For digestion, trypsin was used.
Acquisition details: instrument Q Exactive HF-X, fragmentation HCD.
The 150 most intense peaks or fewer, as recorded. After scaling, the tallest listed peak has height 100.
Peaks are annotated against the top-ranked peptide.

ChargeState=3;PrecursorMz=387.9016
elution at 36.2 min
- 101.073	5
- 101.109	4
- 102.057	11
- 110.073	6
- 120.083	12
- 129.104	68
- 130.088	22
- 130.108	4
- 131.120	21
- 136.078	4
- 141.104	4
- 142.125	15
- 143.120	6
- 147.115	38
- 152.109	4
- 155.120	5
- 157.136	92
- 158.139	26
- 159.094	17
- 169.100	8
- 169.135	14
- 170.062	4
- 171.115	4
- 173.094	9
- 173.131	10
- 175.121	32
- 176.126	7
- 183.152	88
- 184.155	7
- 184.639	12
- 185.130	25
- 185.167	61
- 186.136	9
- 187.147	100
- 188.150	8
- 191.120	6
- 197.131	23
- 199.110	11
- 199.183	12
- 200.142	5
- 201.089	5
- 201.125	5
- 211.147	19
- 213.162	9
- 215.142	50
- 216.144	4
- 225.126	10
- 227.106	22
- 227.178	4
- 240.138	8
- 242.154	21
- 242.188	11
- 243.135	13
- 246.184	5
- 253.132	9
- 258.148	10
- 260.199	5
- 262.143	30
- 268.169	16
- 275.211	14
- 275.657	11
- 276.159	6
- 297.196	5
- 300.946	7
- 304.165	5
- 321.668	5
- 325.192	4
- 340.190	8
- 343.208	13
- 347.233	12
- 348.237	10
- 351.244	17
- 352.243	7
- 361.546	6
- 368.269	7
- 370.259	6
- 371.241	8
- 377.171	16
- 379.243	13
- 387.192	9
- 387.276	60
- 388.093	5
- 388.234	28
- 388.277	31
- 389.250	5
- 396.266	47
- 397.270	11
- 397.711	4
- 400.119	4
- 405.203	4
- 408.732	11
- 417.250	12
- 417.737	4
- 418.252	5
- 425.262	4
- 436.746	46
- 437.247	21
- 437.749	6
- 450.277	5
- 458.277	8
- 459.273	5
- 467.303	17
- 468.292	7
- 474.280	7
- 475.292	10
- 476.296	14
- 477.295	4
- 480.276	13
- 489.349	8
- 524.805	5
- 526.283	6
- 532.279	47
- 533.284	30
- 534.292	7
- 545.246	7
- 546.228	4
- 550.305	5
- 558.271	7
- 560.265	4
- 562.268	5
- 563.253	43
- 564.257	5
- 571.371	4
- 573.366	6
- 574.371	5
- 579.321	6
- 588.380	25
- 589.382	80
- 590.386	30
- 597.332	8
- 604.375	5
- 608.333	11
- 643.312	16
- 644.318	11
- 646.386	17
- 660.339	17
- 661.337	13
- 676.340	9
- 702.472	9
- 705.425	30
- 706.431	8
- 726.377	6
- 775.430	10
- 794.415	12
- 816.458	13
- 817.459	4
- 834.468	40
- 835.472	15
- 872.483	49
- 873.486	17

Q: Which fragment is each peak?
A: 147.115 [y1 +K], 275.211 [y2 +K], 489.349 [y4 +TL], 604.375 [y5 +D], 705.425 [y6 +T], 834.468 [y7 +E], 417.737 [y7^2], 474.280 [y8^2 +L], 524.805 [y9^2 +T], 215.142 [b2 +IT], 129.104 [y1-H2O], 130.088 [y1-NH3], 816.458 [y7-H2O], 408.732 [y7-H2O^2], 197.131 [b2-H2O], 187.147 [a2], 101.109 [immonium K], 102.057 [immonium E], 130.108 [y1-H2O 13C], 188.150 [a2 13C], 216.144 [b2 13C], 706.431 [y6 13C], 817.459 [y7-H2O 13C], 835.472 [y7 13C]

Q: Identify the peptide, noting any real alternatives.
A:
1) ITLETDTLKK | near certain, 99%
Another precursor seems to contribute: KAPVAPIPEIKEEK, 4+, precursor 387.99. Ions: 200.142 [b2], 276.159 [y2], 297.196 [b3], 396.266 [b4], 405.203 [y3], 467.303 [b5], 646.386 [y5], 775.430 [y6], 872.483 [y7]